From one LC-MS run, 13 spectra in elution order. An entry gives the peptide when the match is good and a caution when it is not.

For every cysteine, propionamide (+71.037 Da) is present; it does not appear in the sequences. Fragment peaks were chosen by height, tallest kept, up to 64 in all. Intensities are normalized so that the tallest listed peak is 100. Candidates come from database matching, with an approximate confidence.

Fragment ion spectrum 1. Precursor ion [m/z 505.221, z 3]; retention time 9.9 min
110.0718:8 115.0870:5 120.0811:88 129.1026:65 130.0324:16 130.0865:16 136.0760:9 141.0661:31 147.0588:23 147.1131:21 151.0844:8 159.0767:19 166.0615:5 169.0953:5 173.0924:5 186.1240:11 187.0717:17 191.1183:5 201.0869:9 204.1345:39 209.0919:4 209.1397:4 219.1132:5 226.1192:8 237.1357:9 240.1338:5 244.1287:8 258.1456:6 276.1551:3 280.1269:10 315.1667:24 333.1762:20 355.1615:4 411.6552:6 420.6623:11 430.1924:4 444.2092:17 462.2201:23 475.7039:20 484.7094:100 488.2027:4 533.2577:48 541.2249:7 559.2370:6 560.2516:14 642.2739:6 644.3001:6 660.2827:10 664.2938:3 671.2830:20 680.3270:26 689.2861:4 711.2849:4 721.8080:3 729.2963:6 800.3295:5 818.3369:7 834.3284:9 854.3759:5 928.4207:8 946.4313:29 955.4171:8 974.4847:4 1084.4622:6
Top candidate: ADDKETCFAEEGK (confidence 99%)
Calculated mass: 1512.6402 Da; Species: Homo sapiens
Peaks accounted for:
110.0718 8 ?
115.0870 5 ?
120.0811 88 imm(F)
129.1026 65 y1-H2O
130.0324 16 ?
130.0865 16 y1-NH3
136.0760 9 ?
141.0661 31 ?
147.0588 23 ?
147.1131 21 y1
151.0844 8 ?
159.0767 19 a2
166.0615 5 ?
169.0953 5 ?
173.0924 5 internal AE-CO
186.1240 11 y2-H2O
187.0717 17 b2
191.1183 5 internal FA-CO
201.0869 9 internal AE
204.1345 39 y2
209.0919 4 ?
209.1397 4 ?
219.1132 5 internal FA
226.1192 8 ?
237.1357 9 ?
240.1338 5 internal KE-H2O
244.1287 8 internal DK
258.1456 6 internal KE
276.1551 3 ?
280.1269 10 b5++
315.1667 24 y3-H2O
333.1762 20 y3
355.1615 4 ?
411.6552 6 ?
420.6623 11 ?
430.1924 4 b4
444.2092 17 y4-H2O
462.2201 23 y4
475.7039 20 ?
484.7094 100 ?
488.2027 4 internal DDKE
533.2577 48 y5
541.2249 7 b5-H2O
559.2370 6 b5
560.2516 14 ?
642.2739 6 b6-H2O
644.3001 6 ?
660.2827 10 b6
664.2938 3 y11++
671.2830 20 ?
680.3270 26 y6
689.2861 4 ?
711.2849 4 ?
721.8080 3 y12++
729.2963 6 ?
800.3295 5 ?
818.3369 7 ?
834.3284 9 b7
854.3759 5 y7
928.4207 8 ?
946.4313 29 ?
955.4171 8 y8
974.4847 4 ?
1084.4622 6 y9

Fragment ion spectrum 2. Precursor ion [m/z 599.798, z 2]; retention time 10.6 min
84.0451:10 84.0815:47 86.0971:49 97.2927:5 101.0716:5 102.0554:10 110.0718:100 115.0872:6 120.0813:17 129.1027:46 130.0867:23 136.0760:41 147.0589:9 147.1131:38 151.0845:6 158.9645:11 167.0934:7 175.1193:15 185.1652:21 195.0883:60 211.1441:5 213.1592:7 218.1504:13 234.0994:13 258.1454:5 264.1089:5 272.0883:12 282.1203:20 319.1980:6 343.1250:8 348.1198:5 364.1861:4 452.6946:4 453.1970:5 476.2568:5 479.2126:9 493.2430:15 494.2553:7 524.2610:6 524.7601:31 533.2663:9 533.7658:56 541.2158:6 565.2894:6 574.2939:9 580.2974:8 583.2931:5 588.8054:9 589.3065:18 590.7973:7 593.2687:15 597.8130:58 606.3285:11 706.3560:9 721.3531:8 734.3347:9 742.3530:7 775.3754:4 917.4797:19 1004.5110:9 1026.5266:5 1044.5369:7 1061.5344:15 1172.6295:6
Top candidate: HGSSDISSPRR (confidence 90%)
Calculated mass: 1197.5850 Da; Species: Homo sapiens
Peaks accounted for:
84.0451 10 ?
84.0815 47 ?
86.0971 49 imm(L/I)
97.2927 5 ?
101.0716 5 ?
102.0554 10 ?
110.0718 100 imm(H)
115.0872 6 ?
120.0813 17 ?
129.1027 46 ?
130.0867 23 ?
136.0760 41 ?
147.0589 9 ?
147.1131 38 ?
151.0845 6 ?
158.9645 11 ?
167.0934 7 a2
175.1193 15 y1
185.1652 21 ?
195.0883 60 b2
211.1441 5 ?
213.1592 7 ?
218.1504 13 ?
234.0994 13 ?
258.1454 5 ?
264.1089 5 b3-H2O
272.0883 12 ?
282.1203 20 b3
319.1980 6 ?
343.1250 8 ?
348.1198 5 ?
364.1861 4 ?
452.6946 4 ?
453.1970 5 ?
476.2568 5 ?
479.2126 9 ?
493.2430 15 ?
494.2553 7 ?
524.2610 6 ?
524.7601 31 ?
533.2663 9 ?
533.7658 56 ?
541.2158 6 ?
565.2894 6 ?
574.2939 9 ?
580.2974 8 ?
583.2931 5 ?
588.8054 9 ?
589.3065 18 ?
590.7973 7 precursor-H2O++
593.2687 15 ?
597.8130 58 ?
606.3285 11 ?
706.3560 9 ?
721.3531 8 ?
734.3347 9 ?
742.3530 7 ?
775.3754 4 ?
917.4797 19 y8
1004.5110 9 y9
1026.5266 5 ?
1044.5369 7 ?
1061.5344 15 y10
1172.6295 6 ?

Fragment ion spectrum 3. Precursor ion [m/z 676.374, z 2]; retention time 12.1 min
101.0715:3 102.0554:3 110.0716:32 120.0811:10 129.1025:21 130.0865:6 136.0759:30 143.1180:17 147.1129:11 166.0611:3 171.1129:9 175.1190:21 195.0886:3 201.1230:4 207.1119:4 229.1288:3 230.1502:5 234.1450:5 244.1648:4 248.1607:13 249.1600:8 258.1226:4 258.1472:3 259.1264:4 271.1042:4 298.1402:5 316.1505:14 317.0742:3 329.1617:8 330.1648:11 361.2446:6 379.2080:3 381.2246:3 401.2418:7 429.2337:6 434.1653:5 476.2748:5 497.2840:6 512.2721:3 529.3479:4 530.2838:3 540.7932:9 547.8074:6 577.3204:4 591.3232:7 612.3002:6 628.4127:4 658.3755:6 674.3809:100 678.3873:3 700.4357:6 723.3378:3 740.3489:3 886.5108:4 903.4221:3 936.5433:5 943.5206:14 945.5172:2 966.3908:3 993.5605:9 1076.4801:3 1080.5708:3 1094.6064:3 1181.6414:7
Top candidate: AVSTGGGGHVQLLR (confidence 99%)
Calculated mass: 1350.7368 Da; Species: Homo sapiens
Peaks accounted for:
101.0715 3 imm(Q)
102.0554 3 ?
110.0716 32 imm(H)
120.0811 10 ?
129.1025 21 ?
130.0865 6 ?
136.0759 30 ?
143.1180 17 a2
147.1129 11 ?
166.0611 3 ?
171.1129 9 b2
175.1190 21 y1
195.0886 3 ?
201.1230 4 ?
207.1119 4 ?
229.1288 3 ?
230.1502 5 a3
234.1450 5 ?
244.1648 4 ?
248.1607 13 ?
249.1600 8 ?
258.1226 4 ?
258.1472 3 b3
259.1264 4 ?
271.1042 4 ?
298.1402 5 ?
316.1505 14 ?
317.0742 3 ?
329.1617 8 ?
330.1648 11 ?
361.2446 6 ?
379.2080 3 ?
381.2246 3 ?
401.2418 7 ?
429.2337 6 ?
434.1653 5 ?
476.2748 5 ?
497.2840 6 y10++
512.2721 3 ?
529.3479 4 y4
530.2838 3 ?
540.7932 9 ?
547.8074 6 y11++
577.3204 4 ?
591.3232 7 y12++
612.3002 6 ?
628.4127 4 y5
658.3755 6 ?
674.3809 100 ?
678.3873 3 ?
700.4357 6 ?
723.3378 3 ?
740.3489 3 ?
886.5108 4 ?
903.4221 3 ?
936.5433 5 y9
943.5206 14 ?
945.5172 2 ?
966.3908 3 ?
993.5605 9 y10
1076.4801 3 ?
1080.5708 3 ?
1094.6064 3 y11
1181.6414 7 y12

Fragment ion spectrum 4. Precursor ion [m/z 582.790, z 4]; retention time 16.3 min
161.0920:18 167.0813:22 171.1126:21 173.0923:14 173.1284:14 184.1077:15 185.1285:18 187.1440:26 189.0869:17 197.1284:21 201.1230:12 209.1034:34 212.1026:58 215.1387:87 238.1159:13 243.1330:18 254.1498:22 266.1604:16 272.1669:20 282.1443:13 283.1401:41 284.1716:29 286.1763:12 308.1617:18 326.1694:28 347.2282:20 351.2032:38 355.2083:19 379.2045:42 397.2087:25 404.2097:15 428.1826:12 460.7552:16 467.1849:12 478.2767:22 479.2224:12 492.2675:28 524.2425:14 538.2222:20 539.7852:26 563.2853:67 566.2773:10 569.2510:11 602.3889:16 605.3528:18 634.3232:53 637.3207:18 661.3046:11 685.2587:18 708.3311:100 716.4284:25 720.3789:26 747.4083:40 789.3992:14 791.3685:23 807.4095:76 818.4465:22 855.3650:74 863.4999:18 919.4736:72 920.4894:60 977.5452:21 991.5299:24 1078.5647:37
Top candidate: unassigned

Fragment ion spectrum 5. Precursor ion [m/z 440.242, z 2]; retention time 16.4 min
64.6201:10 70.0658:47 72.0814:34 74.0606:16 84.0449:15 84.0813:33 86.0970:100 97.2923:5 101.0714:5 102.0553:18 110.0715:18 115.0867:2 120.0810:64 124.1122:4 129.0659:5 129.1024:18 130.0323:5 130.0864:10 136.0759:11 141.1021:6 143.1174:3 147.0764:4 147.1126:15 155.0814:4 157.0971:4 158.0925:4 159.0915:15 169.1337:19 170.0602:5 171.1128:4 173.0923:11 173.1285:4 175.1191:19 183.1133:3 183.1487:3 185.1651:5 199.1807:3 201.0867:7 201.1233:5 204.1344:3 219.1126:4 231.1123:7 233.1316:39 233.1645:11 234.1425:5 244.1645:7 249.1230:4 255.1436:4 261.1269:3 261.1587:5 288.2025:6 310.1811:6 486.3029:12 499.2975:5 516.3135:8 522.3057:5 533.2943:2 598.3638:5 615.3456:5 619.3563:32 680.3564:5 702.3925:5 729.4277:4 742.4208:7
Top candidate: no peptide assigned

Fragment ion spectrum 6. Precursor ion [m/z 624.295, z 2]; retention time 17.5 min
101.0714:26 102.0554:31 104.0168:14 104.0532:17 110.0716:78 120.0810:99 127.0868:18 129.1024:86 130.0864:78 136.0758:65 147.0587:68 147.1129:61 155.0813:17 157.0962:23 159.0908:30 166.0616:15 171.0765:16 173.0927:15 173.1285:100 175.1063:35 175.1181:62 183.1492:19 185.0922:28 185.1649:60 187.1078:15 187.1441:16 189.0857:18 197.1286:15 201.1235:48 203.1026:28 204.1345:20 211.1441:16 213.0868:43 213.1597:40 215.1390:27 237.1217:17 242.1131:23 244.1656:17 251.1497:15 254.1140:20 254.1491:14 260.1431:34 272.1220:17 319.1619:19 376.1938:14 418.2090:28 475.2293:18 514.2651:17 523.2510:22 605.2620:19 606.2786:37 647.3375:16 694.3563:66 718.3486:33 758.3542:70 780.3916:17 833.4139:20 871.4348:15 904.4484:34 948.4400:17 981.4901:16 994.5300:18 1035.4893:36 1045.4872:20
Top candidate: TTCLPM[Oxidation]FGYK (confidence 99%)
Calculated mass: 1246.5726 Da; Species: Homo sapiens
Peaks accounted for:
101.0714 26 ?
102.0554 31 ?
104.0168 14 ?
104.0532 17 imm(M)
110.0716 78 ?
120.0810 99 imm(F)
127.0868 18 ?
129.1024 86 y1-H2O
130.0864 78 y1-NH3
136.0758 65 imm(Y)
147.0587 68 ?
147.1129 61 y1
155.0813 17 ?
157.0962 23 ?
159.0908 30 ?
166.0616 15 ?
171.0765 16 ?
173.0927 15 ?
173.1285 100 ?
175.1063 35 a2
175.1181 62 ?
183.1492 19 ?
185.0922 28 b2-H2O
185.1649 60 ?
187.1078 15 ?
187.1441 16 ?
189.0857 18 ?
197.1286 15 ?
201.1235 48 ?
203.1026 28 b2
204.1345 20 ?
211.1441 16 ?
213.0868 43 ?
213.1597 40 ?
215.1390 27 ?
237.1217 17 ?
242.1131 23 ?
244.1656 17 ?
251.1497 15 ?
254.1140 20 ?
254.1491 14 ?
260.1431 34 ?
272.1220 17 ?
319.1619 19 ?
376.1938 14 ?
418.2090 28 ?
475.2293 18 ?
514.2651 17 y4
523.2510 22 y8++
605.2620 19 ?
606.2786 37 ?
647.3375 16 ?
694.3563 66 y6-CH4SO
718.3486 33 ?
758.3542 70 y6
780.3916 17 ?
833.4139 20 ?
871.4348 15 y7
904.4484 34 ?
948.4400 17 ?
981.4901 16 y8-CH4SO
994.5300 18 ?
1035.4893 36 ?
1045.4872 20 y8

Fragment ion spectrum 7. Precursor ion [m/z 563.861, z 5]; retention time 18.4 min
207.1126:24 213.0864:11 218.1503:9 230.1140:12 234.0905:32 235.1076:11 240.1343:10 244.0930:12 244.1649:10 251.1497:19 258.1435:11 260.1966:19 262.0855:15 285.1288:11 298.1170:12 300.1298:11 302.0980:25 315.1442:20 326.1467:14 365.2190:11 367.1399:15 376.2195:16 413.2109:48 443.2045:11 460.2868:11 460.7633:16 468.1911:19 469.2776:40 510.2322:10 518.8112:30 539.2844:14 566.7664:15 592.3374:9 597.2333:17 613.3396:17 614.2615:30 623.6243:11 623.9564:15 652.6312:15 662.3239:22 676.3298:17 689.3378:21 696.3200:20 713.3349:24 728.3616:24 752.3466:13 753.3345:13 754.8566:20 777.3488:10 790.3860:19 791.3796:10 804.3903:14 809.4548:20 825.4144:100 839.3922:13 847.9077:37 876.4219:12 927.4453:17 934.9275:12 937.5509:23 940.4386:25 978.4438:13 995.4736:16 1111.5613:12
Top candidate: WQQGNVFSCSVMHEALHNHYTQK (confidence 99%)
Calculated mass: 2814.2755 Da
Peaks accounted for:
207.1126 24 ?
213.0864 11 ?
218.1503 9 ?
230.1140 12 ?
234.0905 32 ?
235.1076 11 ?
240.1343 10 ?
244.0930 12 ?
244.1649 10 ?
251.1497 19 ?
258.1435 11 y2-NH3
260.1966 19 ?
262.0855 15 ?
285.1288 11 ?
298.1170 12 b2-NH3
300.1298 11 internal QGN
302.0980 25 ?
315.1442 20 b2
326.1467 14 ?
365.2190 11 ?
367.1399 15 ?
376.2195 16 y3
413.2109 48 ?
443.2045 11 b3
460.2868 11 ?
460.7633 16 ?
468.1911 19 ?
469.2776 40 ?
510.2322 10 ?
518.8112 30 ?
539.2844 14 y4
566.7664 15 ?
592.3374 9 ?
597.2333 17 b5-NH3
613.3396 17 ?
614.2615 30 b5
623.6243 11 y15+++
623.9564 15 y15+++ M+1
652.6312 15 y16+++
662.3239 22 ?
676.3298 17 ?
689.3378 21 y11++
696.3200 20 b6-NH3
713.3349 24 b6
728.3616 24 ?
752.3466 13 ?
753.3345 13 ?
754.8566 20 y12++
777.3488 10 ?
790.3860 19 y6
791.3796 10 ?
804.3903 14 y13++
809.4548 20 ?
825.4144 100 ?
839.3922 13 y14-NH3++
847.9077 37 y14++
876.4219 12 ?
927.4453 17 y7
934.9275 12 y15++
937.5509 23 ?
940.4386 25 ?
978.4438 13 y16++
995.4736 16 ?
1111.5613 12 y9

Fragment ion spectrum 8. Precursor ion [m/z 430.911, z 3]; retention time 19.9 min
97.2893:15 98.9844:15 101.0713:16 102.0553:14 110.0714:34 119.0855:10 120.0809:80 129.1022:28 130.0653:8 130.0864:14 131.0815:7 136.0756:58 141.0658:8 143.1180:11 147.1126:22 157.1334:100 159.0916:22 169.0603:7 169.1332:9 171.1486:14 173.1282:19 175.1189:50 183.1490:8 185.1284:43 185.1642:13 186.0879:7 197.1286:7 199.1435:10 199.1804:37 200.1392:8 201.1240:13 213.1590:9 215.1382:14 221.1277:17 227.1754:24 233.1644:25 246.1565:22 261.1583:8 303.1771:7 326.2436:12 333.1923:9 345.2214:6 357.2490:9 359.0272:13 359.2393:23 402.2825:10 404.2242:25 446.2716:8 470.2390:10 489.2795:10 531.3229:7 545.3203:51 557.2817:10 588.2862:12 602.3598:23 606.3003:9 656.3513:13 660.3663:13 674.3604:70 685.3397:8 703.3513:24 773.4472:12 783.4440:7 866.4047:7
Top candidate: ANKGFLEEVRK (confidence 90%)
Calculated mass: 1289.7092 Da; Species: Bos taurus
Peaks accounted for:
97.2893 15 ?
98.9844 15 ?
101.0713 16 ?
102.0553 14 imm(E)
110.0714 34 ?
119.0855 10 ?
120.0809 80 imm(F)
129.1022 28 y1-H2O
130.0653 8 ?
130.0864 14 y1-NH3
131.0815 7 ?
136.0756 58 ?
141.0658 8 ?
143.1180 11 ?
147.1126 22 y1
157.1334 100 ?
159.0916 22 ?
169.0603 7 b2-NH3
169.1332 9 ?
171.1486 14 ?
173.1282 19 ?
175.1189 50 ?
183.1490 8 ?
185.1284 43 ?
185.1642 13 ?
186.0879 7 b2
197.1286 7 ?
199.1435 10 ?
199.1804 37 ?
200.1392 8 ?
201.1240 13 ?
213.1590 9 ?
215.1382 14 ?
221.1277 17 ?
227.1754 24 ?
233.1644 25 ?
246.1565 22 ?
261.1583 8 ?
303.1771 7 ?
326.2436 12 ?
333.1923 9 ?
345.2214 6 ?
357.2490 9 ?
359.0272 13 ?
359.2393 23 ?
402.2825 10 y3
404.2242 25 ?
446.2716 8 ?
470.2390 10 ?
489.2795 10 y8++
531.3229 7 y4
545.3203 51 ?
557.2817 10 ?
588.2862 12 ?
602.3598 23 ?
606.3003 9 ?
656.3513 13 ?
660.3663 13 y5
674.3604 70 ?
685.3397 8 ?
703.3513 24 ?
773.4472 12 y6
783.4440 7 ?
866.4047 7 ?

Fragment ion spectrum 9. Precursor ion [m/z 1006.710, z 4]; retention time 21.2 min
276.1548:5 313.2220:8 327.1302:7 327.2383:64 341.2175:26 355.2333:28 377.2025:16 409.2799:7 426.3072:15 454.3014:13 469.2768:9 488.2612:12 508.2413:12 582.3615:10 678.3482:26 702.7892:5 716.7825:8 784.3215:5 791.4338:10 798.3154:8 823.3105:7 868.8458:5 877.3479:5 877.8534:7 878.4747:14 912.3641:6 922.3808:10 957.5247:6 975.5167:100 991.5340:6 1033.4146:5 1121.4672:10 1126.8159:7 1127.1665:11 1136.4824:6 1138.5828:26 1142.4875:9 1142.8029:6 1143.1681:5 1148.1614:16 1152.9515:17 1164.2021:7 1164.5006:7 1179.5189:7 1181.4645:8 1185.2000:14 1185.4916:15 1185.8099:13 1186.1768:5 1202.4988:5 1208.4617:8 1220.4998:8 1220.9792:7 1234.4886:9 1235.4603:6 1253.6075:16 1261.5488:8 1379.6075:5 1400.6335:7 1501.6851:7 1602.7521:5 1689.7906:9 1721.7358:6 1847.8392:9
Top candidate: LAGIVQPNDGQCHVGSDNHYSASTTM[Oxidation]DYPSLGLMTEK (confidence 99%)
Calculated mass: 4022.8085 Da; Species: Homo sapiens
Peaks accounted for:
276.1548 5 y2
313.2220 8 ?
327.1302 7 internal PND
327.2383 64 a4
341.2175 26 internal IVQ
355.2333 28 b4
377.2025 16 y3
409.2799 7 ?
426.3072 15 a5
454.3014 13 b5
469.2768 9 ?
488.2612 12 y9++
508.2413 12 y4
582.3615 10 b6
678.3482 26 y6
702.7892 5 ?
716.7825 8 ?
784.3215 5 ?
791.4338 10 y7
798.3154 8 ?
823.3105 7 ?
868.8458 5 ?
877.3479 5 ?
877.8534 7 ?
878.4747 14 y8
912.3641 6 ?
922.3808 10 ?
957.5247 6 ?
975.5167 100 y9
991.5340 6 ?
1033.4146 5 ?
1121.4672 10 ?
1126.8159 7 ?
1127.1665 11 ?
1136.4824 6 ?
1138.5828 26 y10
1142.4875 9 ?
1142.8029 6 ?
1143.1681 5 ?
1148.1614 16 y31+++
1152.9515 17 ?
1164.2021 7 ?
1164.5006 7 ?
1179.5189 7 ?
1181.4645 8 ?
1185.2000 14 ?
1185.4916 15 ?
1185.8099 13 ?
1186.1768 5 ?
1202.4988 5 ?
1208.4617 8 ?
1220.4998 8 ?
1220.9792 7 ?
1234.4886 9 ?
1235.4603 6 ?
1253.6075 16 y11
1261.5488 8 y34+++
1379.6075 5 ?
1400.6335 7 y12
1501.6851 7 y13
1602.7521 5 y14
1689.7906 9 y15
1721.7358 6 y31++
1847.8392 9 y17

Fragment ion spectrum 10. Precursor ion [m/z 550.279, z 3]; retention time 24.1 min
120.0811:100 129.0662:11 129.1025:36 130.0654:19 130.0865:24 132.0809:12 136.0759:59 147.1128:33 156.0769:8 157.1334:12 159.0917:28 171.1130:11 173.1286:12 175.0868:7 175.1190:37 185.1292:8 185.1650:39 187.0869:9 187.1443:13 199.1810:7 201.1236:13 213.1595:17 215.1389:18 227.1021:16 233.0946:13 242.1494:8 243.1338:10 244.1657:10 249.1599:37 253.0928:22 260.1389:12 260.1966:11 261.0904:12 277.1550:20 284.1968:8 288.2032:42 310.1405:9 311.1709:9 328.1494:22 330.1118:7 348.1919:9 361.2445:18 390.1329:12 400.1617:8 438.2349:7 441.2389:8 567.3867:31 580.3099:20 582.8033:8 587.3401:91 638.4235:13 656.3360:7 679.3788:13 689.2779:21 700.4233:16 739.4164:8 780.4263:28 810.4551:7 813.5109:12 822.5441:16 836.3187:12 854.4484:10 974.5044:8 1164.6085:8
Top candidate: MEEVEAM[Oxidation]LLPETLK (confidence 99%)
Calculated mass: 1647.8099 Da; Species: Homo sapiens
Peaks accounted for:
120.0811 100 ?
129.0662 11 ?
129.1025 36 y1-H2O
130.0654 19 ?
130.0865 24 y1-NH3
132.0809 12 ?
136.0759 59 ?
147.1128 33 y1
156.0769 8 ?
157.1334 12 ?
159.0917 28 ?
171.1130 11 ?
173.1286 12 ?
175.0868 7 ?
175.1190 37 ?
185.1292 8 ?
185.1650 39 ?
187.0869 9 ?
187.1443 13 ?
199.1810 7 ?
201.1236 13 ?
213.1595 17 ?
215.1389 18 ?
227.1021 16 ?
233.0946 13 a2
242.1494 8 ?
243.1338 10 ?
244.1657 10 ?
249.1599 37 ?
253.0928 22 ?
260.1389 12 ?
260.1966 11 y2
261.0904 12 b2
277.1550 20 ?
284.1968 8 ?
288.2032 42 ?
310.1405 9 internal PET-H2O
311.1709 9 ?
328.1494 22 internal PET
330.1118 7 ?
348.1919 9 ?
361.2445 18 y3
390.1329 12 b3
400.1617 8 ?
438.2349 7 ?
441.2389 8 ?
567.3867 31 ?
580.3099 20 ?
582.8033 8 ?
587.3401 91 y5
638.4235 13 ?
656.3360 7 ?
679.3788 13 ?
689.2779 21 b6
700.4233 16 y6
739.4164 8 ?
780.4263 28 ?
810.4551 7 ?
813.5109 12 y7
822.5441 16 ?
836.3187 12 b7
854.4484 10 ?
974.5044 8 ?
1164.6085 8 ?
Probably co-isolated: YLAIAPPIIK (2+), giving b2 277.1550, b3 348.1919, y5 567.3867, y6 638.4235, y8 822.5441

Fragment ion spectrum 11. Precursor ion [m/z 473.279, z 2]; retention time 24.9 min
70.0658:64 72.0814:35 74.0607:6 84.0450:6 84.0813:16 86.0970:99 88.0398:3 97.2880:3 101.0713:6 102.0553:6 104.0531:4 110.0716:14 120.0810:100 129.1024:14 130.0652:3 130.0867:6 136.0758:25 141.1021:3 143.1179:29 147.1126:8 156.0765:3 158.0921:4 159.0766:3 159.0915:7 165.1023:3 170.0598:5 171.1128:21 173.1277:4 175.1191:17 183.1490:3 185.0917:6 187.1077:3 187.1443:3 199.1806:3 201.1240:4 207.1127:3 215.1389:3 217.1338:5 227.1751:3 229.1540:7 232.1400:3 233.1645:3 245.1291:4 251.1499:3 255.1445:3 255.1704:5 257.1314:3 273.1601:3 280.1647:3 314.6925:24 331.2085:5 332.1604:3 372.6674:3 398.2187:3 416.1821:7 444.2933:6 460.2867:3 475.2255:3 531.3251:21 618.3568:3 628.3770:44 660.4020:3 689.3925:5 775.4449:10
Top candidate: not identified

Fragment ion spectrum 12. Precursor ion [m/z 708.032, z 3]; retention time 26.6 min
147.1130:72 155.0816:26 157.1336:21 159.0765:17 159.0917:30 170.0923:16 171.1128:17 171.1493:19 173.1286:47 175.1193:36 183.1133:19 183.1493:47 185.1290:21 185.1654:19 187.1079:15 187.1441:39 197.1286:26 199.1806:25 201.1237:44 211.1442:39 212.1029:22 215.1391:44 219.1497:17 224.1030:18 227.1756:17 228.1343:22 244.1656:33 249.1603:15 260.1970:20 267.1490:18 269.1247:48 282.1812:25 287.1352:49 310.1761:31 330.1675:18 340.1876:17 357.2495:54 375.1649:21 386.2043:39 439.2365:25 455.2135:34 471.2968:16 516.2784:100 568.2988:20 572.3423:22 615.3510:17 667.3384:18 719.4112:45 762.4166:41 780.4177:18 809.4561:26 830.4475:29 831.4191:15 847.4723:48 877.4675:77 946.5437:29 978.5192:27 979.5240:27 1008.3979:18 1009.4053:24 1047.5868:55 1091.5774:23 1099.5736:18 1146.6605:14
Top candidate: no reliable match

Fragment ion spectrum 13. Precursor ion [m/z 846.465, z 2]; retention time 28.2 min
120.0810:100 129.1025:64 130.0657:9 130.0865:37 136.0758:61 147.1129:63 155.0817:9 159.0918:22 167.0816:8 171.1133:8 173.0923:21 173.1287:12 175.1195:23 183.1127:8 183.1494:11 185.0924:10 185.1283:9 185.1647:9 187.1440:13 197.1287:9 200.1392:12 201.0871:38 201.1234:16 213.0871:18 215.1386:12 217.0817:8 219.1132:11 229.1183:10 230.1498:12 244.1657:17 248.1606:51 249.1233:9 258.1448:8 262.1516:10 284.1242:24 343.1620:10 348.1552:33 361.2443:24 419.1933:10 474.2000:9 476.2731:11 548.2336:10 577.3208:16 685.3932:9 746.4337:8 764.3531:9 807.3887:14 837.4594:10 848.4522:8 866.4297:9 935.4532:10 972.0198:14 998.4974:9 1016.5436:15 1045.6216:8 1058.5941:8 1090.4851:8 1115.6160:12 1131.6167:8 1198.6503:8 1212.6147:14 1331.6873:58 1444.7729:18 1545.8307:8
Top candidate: unidentified

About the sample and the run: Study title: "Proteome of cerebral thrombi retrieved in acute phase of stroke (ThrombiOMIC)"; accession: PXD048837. The biological material was derived from Homo sapiens. Sample details: material: cerebral thrombus; clinical group: acute ischemic stroke with large vessel occlusion; treatment: mechanical thrombectomy; extract: gel portion 130-40 kDa, in-gel tryptic digest. Digestion was done with trypsin. Acquisition details: instrument Q Exactive, fragmentation HCD.